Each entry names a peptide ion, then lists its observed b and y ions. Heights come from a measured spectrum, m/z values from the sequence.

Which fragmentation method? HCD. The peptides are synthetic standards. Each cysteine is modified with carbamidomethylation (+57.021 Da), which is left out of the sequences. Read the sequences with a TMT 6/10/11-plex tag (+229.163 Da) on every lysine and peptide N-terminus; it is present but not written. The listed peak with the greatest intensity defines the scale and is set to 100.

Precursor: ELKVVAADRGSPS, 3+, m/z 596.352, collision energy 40
[203.103,100] y2
[290.135,7] y3
[359.213,42] b1
[415.281,43] b3(2+)
[464.815,43] b4(2+)
[472.297,16] b2
[503.257,43] y5
[514.349,43] b5(2+)
[549.868,35] b6(2+)
[585.387,20] b7(2+)
[618.284,4] y6
[642.900,53] b8(2+)
[658.380,11] y11(2+)
[689.321,9] y7
[714.922,25] y12(2+)
[749.461,2] b10(2+)
[760.358,23] y8
[859.427,19] y9
[928.623,2] b4
[958.495,14] y10
[1027.692,2] b5

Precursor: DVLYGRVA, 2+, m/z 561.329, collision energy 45
[189.123,12] y2
[345.197,90] b1
[402.246,12] y4
[444.266,79] b2
[467.271,16] b6(2+)
[557.350,100] b3
[565.309,14] y5
[678.393,10] y6
[720.413,21] b4
[777.462,62] y7

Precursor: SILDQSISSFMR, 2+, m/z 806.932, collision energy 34
[175.119,36] y1
[306.159,5] y2
[317.202,49] b1
[430.286,42] b2
[453.228,4] y3
[540.260,8] y4
[543.370,26] b3
[627.292,11] y5
[658.397,100] b4
[740.376,8] y6
[786.456,19] b5
[827.408,14] y7
[873.488,28] b6
[955.467,91] y8
[986.572,13] b7
[1070.494,25] y9
[1073.604,8] b8
[1160.636,7] b9
[1183.578,33] y10
[1296.662,19] y11
[1307.704,5] b10
[1438.745,12] b11

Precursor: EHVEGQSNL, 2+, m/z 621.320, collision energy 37
[246.145,9] y2
[333.177,4] y3
[359.213,22] b1
[362.695,59] b4(2+)
[391.206,39] b5(2+)
[455.235,51] b6(2+)
[496.272,100] b2
[498.751,29] b7(2+)
[555.773,5] b8(2+)
[595.340,64] b3
[724.383,61] b4
[781.404,32] b5
[909.463,22] b6
[996.495,4] b7

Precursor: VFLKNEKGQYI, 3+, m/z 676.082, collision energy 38
[132.102,9] y1
[295.165,12] y2
[329.239,100] b1
[473.828,26] b4(2+)
[476.307,49] b2
[530.850,18] b5(2+)
[589.391,22] b3
[595.371,44] b6(2+)
[719.427,25] y8(2+)
[775.969,27] y9(2+)
[837.503,35] y5
[849.503,100] y10(2+)
[866.540,13] b9(2+)
[966.546,13] y6
[1080.589,27] y7
[1189.734,7] b6

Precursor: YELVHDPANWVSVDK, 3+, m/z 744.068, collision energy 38
[376.276,64] y1
[393.234,6] b1
[436.247,21] b5(2+)
[491.303,27] y2
[493.761,88] b6(2+)
[522.276,35] b2
[542.287,12] b7(2+)
[577.806,17] b8(2+)
[590.371,19] y3
[634.827,28] b9(2+)
[635.360,70] b3
[677.403,100] y4
[727.867,10] b10(2+)
[734.429,79] b4
[776.472,42] y5
[871.488,14] b5
[962.551,14] y6
[986.514,47] b6
[1076.594,7] y7
[1244.684,5] y9

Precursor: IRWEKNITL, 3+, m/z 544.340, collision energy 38
[132.102,37] y1
[233.150,100] y2
[250.181,45] b2(2+)
[343.254,24] b1
[407.742,50] b4(2+)
[499.355,13] b2
[566.832,11] y7(2+)
[586.371,21] b5(2+)
[643.393,63] b6(2+)
[644.882,18] y8(2+)
[699.935,21] b7(2+)
[750.459,16] b8(2+)
[814.477,13] b4
[817.534,18] y5
[946.577,5] y6
[1132.656,11] y7

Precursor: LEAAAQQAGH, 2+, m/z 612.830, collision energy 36
[156.077,100] y1
[213.098,51] y2
[284.135,19] y3
[343.254,8] b1
[412.194,2] y4
[472.297,10] b2
[543.334,12] b3
[614.371,25] b4
[685.408,19] b5
[813.467,15] b6
[941.525,10] b7
[1012.562,6] b8
[1069.584,7] b9

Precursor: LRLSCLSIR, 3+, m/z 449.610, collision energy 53
[175.119,100] y1
[250.181,19] b2(2+)
[288.203,13] y2
[306.723,2] b3(2+)
[343.254,45] b1
[350.239,8] b4(2+)
[375.235,27] y3
[430.255,8] b5(2+)
[488.319,14] y4
[499.355,2] b2
[648.350,6] y5
[699.471,2] b4
[735.382,8] y6
[848.466,5] y7
[859.502,2] b5

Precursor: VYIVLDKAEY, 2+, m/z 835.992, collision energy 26
[329.239,42] b1
[492.302,23] b2
[605.386,34] b3
[645.415,24] b7(2+)
[680.934,39] b8(2+)
[704.454,29] b4
[739.419,68] y4
[745.455,100] b9(2+)
[817.539,20] b5
[854.446,25] y5
[932.565,65] b6
[967.530,29] y6
[1066.598,33] y7
[1179.682,22] y8
[1342.746,55] y9

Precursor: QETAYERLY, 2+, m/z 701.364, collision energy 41
[182.081,8] y1
[295.165,5] y2
[358.229,30] b1
[451.266,26] y3
[487.271,37] b2
[554.285,15] b7(2+)
[580.309,8] y4
[588.319,55] b3
[659.356,100] b4
[743.372,8] y5
[814.409,11] y6
[822.419,41] b5
[915.457,23] y7
[951.462,32] b6
[1044.500,19] y8